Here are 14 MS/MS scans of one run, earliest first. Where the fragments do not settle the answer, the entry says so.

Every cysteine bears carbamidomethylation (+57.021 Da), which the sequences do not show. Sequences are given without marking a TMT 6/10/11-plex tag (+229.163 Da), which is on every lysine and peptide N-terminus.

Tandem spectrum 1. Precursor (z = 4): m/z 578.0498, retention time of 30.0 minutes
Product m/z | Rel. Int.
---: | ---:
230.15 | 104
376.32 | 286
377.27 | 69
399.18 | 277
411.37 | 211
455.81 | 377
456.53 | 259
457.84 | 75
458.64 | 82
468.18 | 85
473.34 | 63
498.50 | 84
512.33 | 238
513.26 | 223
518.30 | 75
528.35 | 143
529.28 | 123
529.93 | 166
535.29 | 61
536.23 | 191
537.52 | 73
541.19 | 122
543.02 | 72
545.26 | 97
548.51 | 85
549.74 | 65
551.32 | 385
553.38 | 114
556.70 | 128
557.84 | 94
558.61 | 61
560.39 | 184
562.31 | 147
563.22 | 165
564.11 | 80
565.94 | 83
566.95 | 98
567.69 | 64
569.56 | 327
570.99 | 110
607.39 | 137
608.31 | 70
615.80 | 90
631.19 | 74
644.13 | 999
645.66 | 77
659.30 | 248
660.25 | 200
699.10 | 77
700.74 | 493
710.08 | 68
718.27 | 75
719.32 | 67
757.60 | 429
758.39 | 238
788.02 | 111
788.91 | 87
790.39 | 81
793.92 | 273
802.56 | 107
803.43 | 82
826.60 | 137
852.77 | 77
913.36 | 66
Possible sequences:
#1 ANLMHNLGGEEVSVACK with a sodium ion in place of a proton (+21.982 Da) (unlocalised) | 0.90
Precursor neutral mass: 2308.170 Da
Fragment ions: {"376.32": "y1", "377.27": "y1 13C", "455.81": "b6 2+", "512.33": "b7 2+", "518.30": "y2-H2O", "528.35": "b3", "536.23": "y2", "541.19": "b8 2+", "551.32": "y13 3+", "569.56": "b9 2+", "607.39": "y3", "608.31": "y3 13C", "615.80": "y9 2+", "644.13": "y10 2+", "659.30": "b4", "700.74": "y11 2+", "757.60": "y12 2+", "802.56": "b13 2+"}

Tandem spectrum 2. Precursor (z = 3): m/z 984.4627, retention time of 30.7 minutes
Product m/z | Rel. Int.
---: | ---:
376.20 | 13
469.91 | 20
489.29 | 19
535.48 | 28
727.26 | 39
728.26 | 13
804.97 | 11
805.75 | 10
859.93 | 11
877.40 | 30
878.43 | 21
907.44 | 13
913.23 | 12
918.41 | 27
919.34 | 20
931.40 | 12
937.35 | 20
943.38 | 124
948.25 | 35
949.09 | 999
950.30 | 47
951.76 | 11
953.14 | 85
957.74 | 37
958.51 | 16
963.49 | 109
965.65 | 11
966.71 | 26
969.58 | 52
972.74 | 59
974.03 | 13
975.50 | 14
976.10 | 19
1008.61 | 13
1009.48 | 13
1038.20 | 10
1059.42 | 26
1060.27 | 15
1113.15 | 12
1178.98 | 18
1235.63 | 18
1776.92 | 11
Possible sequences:
#1 DGTSHPNMCLQNDNLM[Oxidation]GSEDLK picked at isotope +1 | 0.50
#2 other | 0.50
Precursor neutral mass: 2950.366 Da (M+1 peak)
Fragment ions: {"535.48": "b8 2+", "727.26": "b5", "728.26": "b5 13C", "877.40": "y6", "878.43": "y6 13C", "963.49": "b15 2+"}

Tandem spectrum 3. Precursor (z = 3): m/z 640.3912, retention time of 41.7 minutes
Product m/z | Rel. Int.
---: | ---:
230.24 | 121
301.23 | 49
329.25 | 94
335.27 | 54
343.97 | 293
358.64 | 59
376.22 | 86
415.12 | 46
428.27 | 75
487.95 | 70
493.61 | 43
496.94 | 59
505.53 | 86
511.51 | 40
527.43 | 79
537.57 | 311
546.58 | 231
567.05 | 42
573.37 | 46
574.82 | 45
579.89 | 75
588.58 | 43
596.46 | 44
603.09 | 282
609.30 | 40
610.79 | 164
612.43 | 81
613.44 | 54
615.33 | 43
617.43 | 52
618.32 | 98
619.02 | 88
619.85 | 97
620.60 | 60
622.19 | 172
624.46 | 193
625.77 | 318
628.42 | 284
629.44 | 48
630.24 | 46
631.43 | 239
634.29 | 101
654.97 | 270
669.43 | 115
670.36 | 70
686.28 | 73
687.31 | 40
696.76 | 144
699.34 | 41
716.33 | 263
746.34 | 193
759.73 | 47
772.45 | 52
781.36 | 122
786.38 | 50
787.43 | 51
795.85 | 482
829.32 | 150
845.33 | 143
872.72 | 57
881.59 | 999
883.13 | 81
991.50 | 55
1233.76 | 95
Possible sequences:
#1 VVVTASFGIEPGRK picked at isotope +1 | 0.98
Modifications: only the fixed ones; Theoretical neutral mass: 1917.1453 Da; Backbone bonds with an ion: 9 of 13; Precursor neutral mass: 1918.152 Da (M+1 peak)
Fragment ions: {"301.23": "a1", "329.25": "b1", "343.97": "y4 2+", "376.22": "y1", "428.27": "b2", "493.61": "y7 2+", "527.43": "b3", "567.05": "y8 2+", "610.79": "y9 2+", "628.42": "b4", "629.44": "b4 13C", "634.29": "precursor-H2O 3+", "669.43": "y4-NH3", "686.28": "y4", "687.31": "y4 13C", "696.76": "y11 2+", "699.34": "b5", "746.34": "y12 2+", "795.85": "y13 2+"}

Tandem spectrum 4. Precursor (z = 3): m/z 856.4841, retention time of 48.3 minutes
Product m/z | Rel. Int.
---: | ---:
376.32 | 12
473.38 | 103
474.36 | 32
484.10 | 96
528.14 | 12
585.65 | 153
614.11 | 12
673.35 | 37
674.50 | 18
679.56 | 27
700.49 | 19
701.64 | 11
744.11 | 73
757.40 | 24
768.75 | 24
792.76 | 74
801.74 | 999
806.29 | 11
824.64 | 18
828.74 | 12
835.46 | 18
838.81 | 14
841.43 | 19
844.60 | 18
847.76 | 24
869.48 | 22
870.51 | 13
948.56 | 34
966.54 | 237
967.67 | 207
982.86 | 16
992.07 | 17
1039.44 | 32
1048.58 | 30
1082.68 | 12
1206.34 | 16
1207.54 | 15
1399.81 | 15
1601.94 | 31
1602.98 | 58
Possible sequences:
#1 LKPQEN[Deamidated]GMEDPPVSLPK | 0.90
Modifications: deamidation on N6; Theoretical neutral mass: 2566.4285 Da; Precursor error: +0.8 ppm; Backbone bonds with an ion: 9 of 16; Precursor neutral mass: 2566.430 Da
Fragment ions: {"473.38": "y2", "474.36": "y2 13C", "484.10": "y7 2+", "585.65": "b6 2+", "673.35": "y4", "674.50": "y4 13C", "679.56": "b8 2+", "700.49": "b2", "701.64": "b2 13C", "744.11": "b9 2+", "757.40": "y12 2+", "801.74": "b10 2+", "869.48": "y6", "870.51": "y6 13C", "948.56": "y7-H2O", "966.54": "y7", "1601.94": "b10"}

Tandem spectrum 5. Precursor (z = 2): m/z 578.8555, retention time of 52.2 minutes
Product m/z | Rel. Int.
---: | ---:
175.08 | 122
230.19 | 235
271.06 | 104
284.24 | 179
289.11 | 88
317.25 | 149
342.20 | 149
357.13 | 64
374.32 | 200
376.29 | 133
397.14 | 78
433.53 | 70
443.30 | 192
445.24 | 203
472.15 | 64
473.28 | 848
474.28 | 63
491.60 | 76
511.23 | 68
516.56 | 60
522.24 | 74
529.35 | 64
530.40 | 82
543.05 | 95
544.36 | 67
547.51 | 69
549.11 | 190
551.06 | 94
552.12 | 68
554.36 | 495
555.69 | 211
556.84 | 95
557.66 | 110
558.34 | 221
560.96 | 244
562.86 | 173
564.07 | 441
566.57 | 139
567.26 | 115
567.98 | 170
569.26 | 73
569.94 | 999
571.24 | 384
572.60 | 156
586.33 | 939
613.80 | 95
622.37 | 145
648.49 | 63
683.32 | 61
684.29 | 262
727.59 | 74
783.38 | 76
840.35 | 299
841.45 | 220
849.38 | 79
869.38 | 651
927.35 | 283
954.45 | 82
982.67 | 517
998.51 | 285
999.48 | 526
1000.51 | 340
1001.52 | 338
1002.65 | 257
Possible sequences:
#1 SGVLPWLR | 0.99
Modifications: only the fixed ones; Theoretical neutral mass: 1155.6967 Da; Precursor error: -0.2 ppm; Backbone bonds with an ion: 7 of 7; Precursor neutral mass: 1155.696 Da
Fragment ions: {"175.08": "y1", "271.06": "y2-NH3", "289.11": "a1", "317.25": "b1", "357.13": "b2-NH3", "374.32": "b2", "445.24": "a3", "473.28": "b3", "569.94": "precursor-H2O 2+", "571.24": "y4", "586.33": "b4", "683.32": "b5", "684.29": "y5", "783.38": "y6", "840.35": "y7", "869.38": "b6", "982.67": "b7"}

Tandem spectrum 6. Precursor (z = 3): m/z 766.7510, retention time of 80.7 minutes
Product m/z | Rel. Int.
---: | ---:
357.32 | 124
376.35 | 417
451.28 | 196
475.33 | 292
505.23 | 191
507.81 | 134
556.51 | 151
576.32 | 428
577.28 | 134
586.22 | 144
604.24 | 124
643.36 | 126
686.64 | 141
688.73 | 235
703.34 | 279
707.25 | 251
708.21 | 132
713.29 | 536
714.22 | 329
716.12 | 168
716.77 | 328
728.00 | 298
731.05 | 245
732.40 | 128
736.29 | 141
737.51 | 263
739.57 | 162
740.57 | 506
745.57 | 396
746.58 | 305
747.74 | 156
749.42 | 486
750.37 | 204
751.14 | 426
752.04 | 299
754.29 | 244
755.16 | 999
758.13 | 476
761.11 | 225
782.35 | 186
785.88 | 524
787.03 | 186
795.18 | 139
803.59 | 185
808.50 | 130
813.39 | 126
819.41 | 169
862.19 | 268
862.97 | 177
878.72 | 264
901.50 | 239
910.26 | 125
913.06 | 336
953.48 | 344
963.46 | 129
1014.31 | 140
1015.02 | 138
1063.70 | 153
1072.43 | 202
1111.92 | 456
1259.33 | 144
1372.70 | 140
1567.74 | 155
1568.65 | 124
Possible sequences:
#1 PFGQCYEFLTLHTVK | 0.99
Modifications: only the fixed ones; Theoretical neutral mass: 2297.2284 Da; Precursor error: +1.2 ppm; Backbone bonds with an ion: 8 of 14; Precursor neutral mass: 2297.231 Da
Fragment ions: {"357.32": "y4 2+", "376.35": "y1", "475.33": "y2", "556.51": "b7 2+", "576.32": "y3", "577.28": "y3 13C", "686.64": "b9 2+", "713.29": "y4", "728.00": "b10-H2O 2+", "740.57": "y10 2+", "761.11": "precursor-H2O 3+", "808.50": "y5-H2O", "819.41": "b5", "862.19": "b12 2+", "913.06": "y13 2+", "1567.74": "b11-H2O", "1568.65": "b11-H2O 13C"}

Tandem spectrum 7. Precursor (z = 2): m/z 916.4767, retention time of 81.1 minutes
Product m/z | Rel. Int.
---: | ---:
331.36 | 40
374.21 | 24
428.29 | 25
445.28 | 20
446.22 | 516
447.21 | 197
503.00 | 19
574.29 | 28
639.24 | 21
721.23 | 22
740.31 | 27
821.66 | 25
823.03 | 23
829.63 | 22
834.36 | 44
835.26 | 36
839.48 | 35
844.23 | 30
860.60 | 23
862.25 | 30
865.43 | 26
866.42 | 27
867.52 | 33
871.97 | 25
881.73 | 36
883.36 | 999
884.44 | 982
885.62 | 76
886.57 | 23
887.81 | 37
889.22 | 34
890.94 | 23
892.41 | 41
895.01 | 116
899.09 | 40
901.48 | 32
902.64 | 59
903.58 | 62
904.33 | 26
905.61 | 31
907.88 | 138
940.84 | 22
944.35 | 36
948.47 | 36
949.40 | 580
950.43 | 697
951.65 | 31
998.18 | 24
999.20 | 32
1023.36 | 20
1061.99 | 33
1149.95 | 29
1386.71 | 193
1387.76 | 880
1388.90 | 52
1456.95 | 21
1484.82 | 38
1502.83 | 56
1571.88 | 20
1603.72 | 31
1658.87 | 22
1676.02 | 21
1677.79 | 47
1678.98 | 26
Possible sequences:
#1 TN[Deamidated]GAFIDPTFYLSR | 0.98
Modifications: deamidation on N2; Theoretical neutral mass: 1830.9355 Da; Precursor error: +1.8 ppm; Backbone bonds with an ion: 5 of 13; Precursor neutral mass: 1830.939 Da
Fragment ions: {"428.29": "b2-H2O", "446.22": "b2", "447.21": "b2 13C", "574.29": "b4", "721.23": "b5", "834.36": "b6", "865.43": "y7-H2O", "866.42": "y7-NH3", "883.36": "y7", "949.40": "b7", "1386.71": "y12"}

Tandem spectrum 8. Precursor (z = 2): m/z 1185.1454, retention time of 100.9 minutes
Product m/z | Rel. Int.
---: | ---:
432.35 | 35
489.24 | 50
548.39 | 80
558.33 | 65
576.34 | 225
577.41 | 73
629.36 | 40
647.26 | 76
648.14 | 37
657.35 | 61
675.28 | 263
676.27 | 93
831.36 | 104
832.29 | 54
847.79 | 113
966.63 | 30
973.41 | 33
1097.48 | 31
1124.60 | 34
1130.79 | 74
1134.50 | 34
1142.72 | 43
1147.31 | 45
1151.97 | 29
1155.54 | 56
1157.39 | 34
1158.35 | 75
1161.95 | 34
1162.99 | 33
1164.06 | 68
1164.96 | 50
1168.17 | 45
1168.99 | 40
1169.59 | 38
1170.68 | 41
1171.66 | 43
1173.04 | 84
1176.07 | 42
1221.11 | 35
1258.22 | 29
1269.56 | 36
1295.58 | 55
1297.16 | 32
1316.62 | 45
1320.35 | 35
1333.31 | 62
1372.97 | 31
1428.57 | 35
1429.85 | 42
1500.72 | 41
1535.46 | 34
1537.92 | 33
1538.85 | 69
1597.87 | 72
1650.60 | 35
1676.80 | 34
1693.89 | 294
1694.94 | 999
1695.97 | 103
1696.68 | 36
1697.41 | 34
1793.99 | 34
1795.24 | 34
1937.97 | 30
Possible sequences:
#1 MAGSVPPALQ[Deamidated]LQDLTALEER | 0.60
#2 MAGSVPPALQLQDLTALEER picked at isotope +1 | 0.10
#3 MAGSVPPALQLQ[Deamidated]DLTALEER | 0.10
#4 other | 0.20
Either deamidation, or the instrument picked a heavier isotope.
Precursor neutral mass: 2368.276 Da
Fragment ions for the first candidate: {"432.35": "b2", "489.24": "b3", "548.39": "a4", "558.33": "b4-H2O", "576.34": "b4", "577.41": "b4 13C", "657.35": "b5-H2O", "675.28": "b5", "676.27": "b5 13C", "831.36": "y7", "832.29": "y7 13C", "847.79": "y15 2+", "1169.59": "y10-H2O", "1170.68": "y10-NH3", "1295.58": "b11", "1316.62": "y11", "1429.85": "y12", "1500.72": "y13", "1538.85": "b13", "1597.87": "y14", "1676.80": "y15-H2O", "1694.94": "y15", "1695.97": "y15 13C", "1793.99": "y16", "1937.97": "y18"}

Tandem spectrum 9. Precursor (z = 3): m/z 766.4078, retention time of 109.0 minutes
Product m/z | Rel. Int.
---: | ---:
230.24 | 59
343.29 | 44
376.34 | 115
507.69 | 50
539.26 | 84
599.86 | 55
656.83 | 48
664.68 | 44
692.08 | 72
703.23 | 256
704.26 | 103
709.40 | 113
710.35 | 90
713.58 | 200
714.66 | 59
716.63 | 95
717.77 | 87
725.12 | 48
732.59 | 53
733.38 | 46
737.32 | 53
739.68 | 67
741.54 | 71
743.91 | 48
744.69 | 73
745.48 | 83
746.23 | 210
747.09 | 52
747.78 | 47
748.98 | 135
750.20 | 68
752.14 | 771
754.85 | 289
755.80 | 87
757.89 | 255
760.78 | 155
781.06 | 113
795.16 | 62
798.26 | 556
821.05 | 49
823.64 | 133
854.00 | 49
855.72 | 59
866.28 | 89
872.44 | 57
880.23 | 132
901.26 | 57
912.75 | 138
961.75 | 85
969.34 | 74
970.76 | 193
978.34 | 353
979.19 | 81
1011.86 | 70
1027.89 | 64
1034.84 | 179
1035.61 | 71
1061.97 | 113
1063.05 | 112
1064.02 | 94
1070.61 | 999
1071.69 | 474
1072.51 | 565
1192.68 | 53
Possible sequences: no confident match
Precursor neutral mass: 2296.202 Da

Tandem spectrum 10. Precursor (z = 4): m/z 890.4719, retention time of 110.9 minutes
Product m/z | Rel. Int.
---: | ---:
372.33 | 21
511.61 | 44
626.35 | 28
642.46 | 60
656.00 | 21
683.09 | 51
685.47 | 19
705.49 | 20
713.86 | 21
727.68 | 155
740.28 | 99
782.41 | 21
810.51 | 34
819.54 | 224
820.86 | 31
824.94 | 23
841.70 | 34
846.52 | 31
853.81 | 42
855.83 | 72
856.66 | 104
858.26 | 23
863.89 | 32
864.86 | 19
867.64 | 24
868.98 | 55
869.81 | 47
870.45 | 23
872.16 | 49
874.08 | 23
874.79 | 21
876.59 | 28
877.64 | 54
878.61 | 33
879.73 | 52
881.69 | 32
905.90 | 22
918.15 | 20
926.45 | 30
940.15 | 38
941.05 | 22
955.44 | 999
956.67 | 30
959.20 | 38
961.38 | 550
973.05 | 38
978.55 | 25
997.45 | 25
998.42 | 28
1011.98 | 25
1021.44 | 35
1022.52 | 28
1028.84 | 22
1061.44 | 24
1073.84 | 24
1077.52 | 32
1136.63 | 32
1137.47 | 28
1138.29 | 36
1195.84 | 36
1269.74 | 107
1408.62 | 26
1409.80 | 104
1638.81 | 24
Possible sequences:
#1 EPPGLPRPLGPLPCPIPQEDFPALGGPCPPR picked at isotope +1 | 0.90
Modifications: only the fixed ones; Theoretical neutral mass: 3556.8526 Da; Backbone bonds with an ion: 7 of 30; Precursor neutral mass: 3557.858 Da (M+1 peak)
Fragment ions: {"626.35": "y5", "727.68": "b12 2+", "740.28": "y7", "819.54": "y15 2+", "961.38": "b16 2+", "1021.44": "y10", "1022.52": "y10 13C", "1138.29": "b19 2+", "1195.84": "b20 2+", "1409.80": "b24 2+"}

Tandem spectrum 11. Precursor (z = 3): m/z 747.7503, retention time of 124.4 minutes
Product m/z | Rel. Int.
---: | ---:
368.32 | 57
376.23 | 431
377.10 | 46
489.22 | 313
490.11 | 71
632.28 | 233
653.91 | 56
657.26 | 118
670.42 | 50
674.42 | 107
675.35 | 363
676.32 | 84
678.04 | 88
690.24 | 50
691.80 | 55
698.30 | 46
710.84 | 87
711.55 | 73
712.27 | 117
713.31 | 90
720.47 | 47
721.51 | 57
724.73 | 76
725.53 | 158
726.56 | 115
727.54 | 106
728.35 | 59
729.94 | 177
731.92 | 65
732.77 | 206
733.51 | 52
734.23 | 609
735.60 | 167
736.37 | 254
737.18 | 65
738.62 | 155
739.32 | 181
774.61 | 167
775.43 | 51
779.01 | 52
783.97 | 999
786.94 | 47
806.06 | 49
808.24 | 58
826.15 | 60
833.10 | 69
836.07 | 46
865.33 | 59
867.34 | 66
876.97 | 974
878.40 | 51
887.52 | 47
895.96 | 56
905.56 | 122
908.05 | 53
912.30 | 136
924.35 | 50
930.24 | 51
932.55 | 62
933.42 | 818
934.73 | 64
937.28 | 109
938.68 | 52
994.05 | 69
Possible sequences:
#1 AYSGGLDTSCILVWLK | 0.90
Modifications: only the fixed ones; Theoretical neutral mass: 2240.2281 Da; Precursor error: +0.4 ppm; Backbone bonds with an ion: 6 of 15; Precursor neutral mass: 2240.229 Da
Fragment ions: {"376.23": "y1", "377.10": "y1 13C", "489.22": "y2", "490.11": "y2 13C", "675.35": "y3", "676.32": "y3 13C", "678.04": "b11 2+", "725.53": "b12-H2O 2+", "732.77": "y10 2+", "734.23": "b12 2+", "774.61": "y4", "775.43": "y4 13C", "783.97": "b13 2+", "876.97": "b14 2+", "887.52": "y5", "933.42": "b15 2+"}

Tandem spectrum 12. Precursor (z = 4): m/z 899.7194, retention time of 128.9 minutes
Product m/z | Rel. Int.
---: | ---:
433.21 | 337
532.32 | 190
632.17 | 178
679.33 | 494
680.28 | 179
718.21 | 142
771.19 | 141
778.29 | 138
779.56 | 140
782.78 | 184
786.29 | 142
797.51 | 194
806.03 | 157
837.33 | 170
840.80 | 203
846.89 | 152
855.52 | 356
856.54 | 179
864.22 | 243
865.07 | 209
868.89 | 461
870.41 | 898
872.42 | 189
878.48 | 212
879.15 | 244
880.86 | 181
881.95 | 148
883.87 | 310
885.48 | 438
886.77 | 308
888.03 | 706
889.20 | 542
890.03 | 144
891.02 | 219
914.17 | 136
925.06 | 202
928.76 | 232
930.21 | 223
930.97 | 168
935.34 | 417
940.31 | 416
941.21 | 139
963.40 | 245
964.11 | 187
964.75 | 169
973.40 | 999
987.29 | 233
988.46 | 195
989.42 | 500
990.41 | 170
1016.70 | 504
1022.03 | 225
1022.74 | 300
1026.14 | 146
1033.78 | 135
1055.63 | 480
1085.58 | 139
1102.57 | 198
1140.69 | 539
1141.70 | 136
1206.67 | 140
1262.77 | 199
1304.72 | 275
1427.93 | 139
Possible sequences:
#1 GSEEPPVFLEIHYMGSPNATEAPLVFVGK and a sodium ion in place of a proton (+21.982 Da), position not fixed by the fragments | 0.90
Precursor neutral mass: 3594.848 Da
Fragment ions: {"433.21": "y2", "532.32": "y3", "632.17": "b4", "679.33": "y4", "680.28": "y4 13C", "778.29": "y5", "797.51": "y13 2+", "930.21": "b14 2+", "935.34": "y16 2+", "1016.70": "y17 2+", "1262.77": "y21 2+", "1304.72": "b22 2+", "1427.93": "b11"}

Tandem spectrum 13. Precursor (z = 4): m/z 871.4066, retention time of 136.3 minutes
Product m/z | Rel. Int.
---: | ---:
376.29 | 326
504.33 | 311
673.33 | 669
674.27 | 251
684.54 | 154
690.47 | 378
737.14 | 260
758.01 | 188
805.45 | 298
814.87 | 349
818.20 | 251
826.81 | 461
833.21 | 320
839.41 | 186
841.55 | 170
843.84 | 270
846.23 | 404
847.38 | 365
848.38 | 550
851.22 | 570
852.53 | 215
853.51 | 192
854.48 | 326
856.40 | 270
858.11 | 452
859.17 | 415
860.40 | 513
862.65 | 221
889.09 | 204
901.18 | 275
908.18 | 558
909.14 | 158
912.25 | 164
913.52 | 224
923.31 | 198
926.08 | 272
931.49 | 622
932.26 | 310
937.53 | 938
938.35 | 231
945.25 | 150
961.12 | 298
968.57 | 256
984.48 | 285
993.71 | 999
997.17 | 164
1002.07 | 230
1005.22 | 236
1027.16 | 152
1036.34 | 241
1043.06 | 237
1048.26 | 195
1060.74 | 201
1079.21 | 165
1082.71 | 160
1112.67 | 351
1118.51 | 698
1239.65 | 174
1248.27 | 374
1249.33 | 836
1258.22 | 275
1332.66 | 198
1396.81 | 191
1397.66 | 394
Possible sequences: not identified
Precursor neutral mass: 3481.597 Da

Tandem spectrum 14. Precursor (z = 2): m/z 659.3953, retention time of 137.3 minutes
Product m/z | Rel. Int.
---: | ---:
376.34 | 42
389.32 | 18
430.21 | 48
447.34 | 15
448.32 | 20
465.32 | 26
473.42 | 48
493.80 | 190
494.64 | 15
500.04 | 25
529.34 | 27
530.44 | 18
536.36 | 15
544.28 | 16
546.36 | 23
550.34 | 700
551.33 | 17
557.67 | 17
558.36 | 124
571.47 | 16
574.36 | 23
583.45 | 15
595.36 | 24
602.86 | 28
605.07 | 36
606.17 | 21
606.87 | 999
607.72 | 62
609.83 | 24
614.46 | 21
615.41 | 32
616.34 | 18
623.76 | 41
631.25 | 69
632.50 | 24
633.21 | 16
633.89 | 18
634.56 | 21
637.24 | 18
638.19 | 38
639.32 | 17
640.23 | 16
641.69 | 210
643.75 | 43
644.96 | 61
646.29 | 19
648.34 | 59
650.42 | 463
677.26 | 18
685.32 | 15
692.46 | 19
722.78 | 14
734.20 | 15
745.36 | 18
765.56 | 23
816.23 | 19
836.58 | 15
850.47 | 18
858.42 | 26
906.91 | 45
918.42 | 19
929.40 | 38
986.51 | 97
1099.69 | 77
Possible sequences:
#1 SIVSELAGLLS | 0.90
Modifications: only the fixed ones; Theoretical neutral mass: 1316.7754 Da; Precursor error: +0.5 ppm; Backbone bonds with an ion: 6 of 10; Precursor neutral mass: 1316.776 Da
Fragment ions: {"430.21": "b2", "529.34": "b3", "650.42": "precursor-H2O 2+", "858.42": "b6", "929.40": "b7", "986.51": "b8", "1099.69": "b9"}

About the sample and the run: Organism(s): Mus musculus. Liver proteomes from male and female mice of 58 Collaborative Cross inbred strains were profiled to study genetic and sex regulation of protein abundance and map protein QTLs. Samples were multiplexed in twelve TMT11plex sets with a pooled reference channel, each fractionated before LC-MS/MS. Enzyme: trypsin. Instrument: Orbitrap Fusion Lumos, CID. Fragment m/z values are accurate only to about 0.5.